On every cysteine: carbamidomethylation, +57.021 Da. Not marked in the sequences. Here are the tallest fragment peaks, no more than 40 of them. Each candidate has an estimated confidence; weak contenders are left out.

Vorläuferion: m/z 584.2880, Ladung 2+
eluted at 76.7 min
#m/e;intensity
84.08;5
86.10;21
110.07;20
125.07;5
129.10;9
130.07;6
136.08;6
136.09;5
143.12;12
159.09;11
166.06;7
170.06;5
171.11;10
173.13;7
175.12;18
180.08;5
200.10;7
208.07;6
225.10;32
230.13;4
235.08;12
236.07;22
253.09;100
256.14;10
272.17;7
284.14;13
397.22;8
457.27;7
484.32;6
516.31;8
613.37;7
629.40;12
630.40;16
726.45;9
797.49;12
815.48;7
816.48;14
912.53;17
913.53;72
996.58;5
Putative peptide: WASLVEDYGK (about even, 60%)
Peak annotations: Imm-L/I = 86.10; Imm-W = 159.09; y1-H2O = 129.10; Imm-Y = 136.08; Imm-K-NH3 = 84.08; a2 = 230.13

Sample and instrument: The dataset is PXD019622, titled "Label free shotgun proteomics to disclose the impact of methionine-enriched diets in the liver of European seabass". The sample originates from Dicentrarchus labrax. Recorded for this sample: material: liver; time: 85 days of feeding. Digestion protease: trypsin. MS used: Q Exactive.